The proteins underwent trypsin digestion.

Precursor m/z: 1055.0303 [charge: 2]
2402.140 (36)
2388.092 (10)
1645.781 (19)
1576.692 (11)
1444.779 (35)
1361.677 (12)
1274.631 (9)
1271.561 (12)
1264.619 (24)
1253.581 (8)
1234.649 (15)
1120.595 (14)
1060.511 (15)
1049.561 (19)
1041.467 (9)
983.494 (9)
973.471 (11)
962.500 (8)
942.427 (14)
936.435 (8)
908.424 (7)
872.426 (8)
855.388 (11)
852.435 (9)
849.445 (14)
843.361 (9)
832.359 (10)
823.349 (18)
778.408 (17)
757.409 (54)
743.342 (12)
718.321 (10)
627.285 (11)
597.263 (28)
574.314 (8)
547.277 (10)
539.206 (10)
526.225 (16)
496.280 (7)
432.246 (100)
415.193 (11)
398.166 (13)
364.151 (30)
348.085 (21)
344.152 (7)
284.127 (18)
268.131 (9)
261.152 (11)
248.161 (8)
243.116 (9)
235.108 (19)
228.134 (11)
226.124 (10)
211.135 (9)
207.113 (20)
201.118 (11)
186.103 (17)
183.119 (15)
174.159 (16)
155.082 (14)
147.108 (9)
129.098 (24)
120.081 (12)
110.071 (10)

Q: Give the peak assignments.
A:
  261.152 y2
  574.314 y5
  778.408 y7
  849.445 y8
  1049.561 y10
  1120.595 y11
  1234.649 y12
  1444.779 y14
  235.108 b2
  364.151 b3
  1060.511 b10
  207.113 a2
  120.081 immonium F

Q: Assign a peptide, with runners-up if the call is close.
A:
  SFEVSDPLNASLAGFAEINK 99%
Probable co-eluting peptide: QATGGQAFPQMVFDHWSTLSTDPLDPSTK, 3+, precursor 1054.83. Ions: y2 248.161, b5 415.193, y4 432.246, y7 757.409, y13 1361.677, y21 2402.140